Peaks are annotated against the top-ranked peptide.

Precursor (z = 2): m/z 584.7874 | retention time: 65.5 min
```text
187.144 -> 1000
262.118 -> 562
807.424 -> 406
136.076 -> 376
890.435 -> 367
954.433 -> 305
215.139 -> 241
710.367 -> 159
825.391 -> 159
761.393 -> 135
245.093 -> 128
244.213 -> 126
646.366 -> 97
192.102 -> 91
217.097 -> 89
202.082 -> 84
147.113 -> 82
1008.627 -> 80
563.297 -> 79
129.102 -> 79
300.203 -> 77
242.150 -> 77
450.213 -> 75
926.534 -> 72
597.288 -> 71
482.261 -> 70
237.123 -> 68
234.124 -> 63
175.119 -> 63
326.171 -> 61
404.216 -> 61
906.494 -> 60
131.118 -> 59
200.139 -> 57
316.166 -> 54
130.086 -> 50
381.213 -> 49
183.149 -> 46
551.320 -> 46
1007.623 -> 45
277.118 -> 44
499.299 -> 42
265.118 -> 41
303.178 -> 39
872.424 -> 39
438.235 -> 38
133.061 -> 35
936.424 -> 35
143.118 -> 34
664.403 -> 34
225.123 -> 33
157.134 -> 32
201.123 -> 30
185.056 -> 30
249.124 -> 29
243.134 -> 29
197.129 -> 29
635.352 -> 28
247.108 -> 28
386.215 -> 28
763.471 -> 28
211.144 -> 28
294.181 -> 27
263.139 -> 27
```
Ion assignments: y1 = 175.119, a2 = 187.144, b2-H2O = 197.129, b2 = 215.139, y2 = 303.178, b3-H2O = 326.171, y3-CH4SO = 386.215, y3 = 450.213, y4-CH4SO = 499.299, y4 = 563.297, y5-CH4SO = 646.366, y5 = 710.367, y6-CH4SO = 761.393, y6 = 825.391, y7-CH4SO = 890.435, y7-H2O = 936.424, y7 = 954.433
Peptide: TLEDFLM(ox)QR [firm, 99%]
Modified residues: oxidation on M7 | Mass error: +0.7 ppm | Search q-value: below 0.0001 | From protein: GH15-like domain-containing protein (EHI_044370, C4M784) | Position in protein: 422-430 | Taxon: Entamoeba histolytica | Measured neutral mass: 1167.560 Da
Another precursor seems to contribute: FNVPIDTSFK, 2+, precursor 584.31. Ions: y1 = 147.113, b2 = 262.118, y2 = 294.181, y3 = 381.213, y4 = 482.261, y5 = 597.288, y7 = 807.424, y8 = 906.494

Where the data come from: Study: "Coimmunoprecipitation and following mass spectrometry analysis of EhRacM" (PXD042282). The sample originates from Entamoeba histolytica HM-1:IMSS. Sample details: strain: HM-1:IMSS; material: trophozoites; genotype: empty vector (pEhEx-HA mock); treatment: DSP crosslinking; medium: BIS medium; extract: anti-HA co-immunoprecipitation eluate. For digestion, trypsin was used. MS instrument: Orbitrap Fusion Lumos.